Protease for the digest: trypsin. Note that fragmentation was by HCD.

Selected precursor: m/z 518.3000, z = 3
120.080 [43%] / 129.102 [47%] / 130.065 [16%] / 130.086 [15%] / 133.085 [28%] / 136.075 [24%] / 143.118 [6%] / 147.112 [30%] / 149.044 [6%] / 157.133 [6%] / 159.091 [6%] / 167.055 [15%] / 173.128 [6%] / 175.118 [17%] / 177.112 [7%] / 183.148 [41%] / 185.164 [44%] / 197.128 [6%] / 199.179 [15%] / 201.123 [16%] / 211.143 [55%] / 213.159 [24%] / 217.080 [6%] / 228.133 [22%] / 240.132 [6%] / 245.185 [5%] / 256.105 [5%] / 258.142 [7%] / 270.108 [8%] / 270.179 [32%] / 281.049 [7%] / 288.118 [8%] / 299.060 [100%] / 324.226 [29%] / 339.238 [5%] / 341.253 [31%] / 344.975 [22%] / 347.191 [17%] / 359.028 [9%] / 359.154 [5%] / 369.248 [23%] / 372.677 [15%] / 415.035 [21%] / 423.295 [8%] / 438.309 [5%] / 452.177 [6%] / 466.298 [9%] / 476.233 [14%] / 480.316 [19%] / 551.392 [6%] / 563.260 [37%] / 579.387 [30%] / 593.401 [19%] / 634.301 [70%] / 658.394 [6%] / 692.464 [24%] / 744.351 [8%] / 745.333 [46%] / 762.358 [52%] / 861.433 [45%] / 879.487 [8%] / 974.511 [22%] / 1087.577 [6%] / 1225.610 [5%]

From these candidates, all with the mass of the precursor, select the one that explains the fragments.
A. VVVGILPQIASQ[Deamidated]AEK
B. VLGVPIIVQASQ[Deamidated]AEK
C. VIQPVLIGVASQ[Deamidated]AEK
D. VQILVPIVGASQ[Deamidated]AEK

The answer is VLGVPIIVQASQ[Deamidated]AEK, option B. Matched b and y ion counts: 5 for A, 14 for B, 6 for C and 6 for D.

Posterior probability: 99%
What each peak is: 634.301 = y6 | 211.143 = PI internal | 762.358 = y7 | 129.102 = y1-H2O | 745.333 = y7-NH3 | 861.433 = y8 | 185.164 = a2 | 183.148 = PI-CO internal | 563.260 = y5 | 270.179 = b3 | 341.253 = a4 | 579.387 = b6 | 147.112 = y1 | 324.226 = PII internal | 692.464 = b7 | 213.159 = b2 | 369.248 = b4 | 974.511 = y9 | 228.133 = VQ internal | 347.191 = y3 | 372.677 = y7-H2O^2 | 130.086 = y1-NH3 | 476.233 = y4 | 466.298 = b5 | 744.351 = y7-H2O | 270.108 = ASQ[Deamidated]-H2O internal | 423.295 = VPII internal | 288.118 = ASQ[Deamidated] internal | 258.142 = y2-H2O | 197.128 = VP internal | 551.392 = a6 | 217.080 = SQ[Deamidated] internal | 359.154 = ASQ[Deamidated]A internal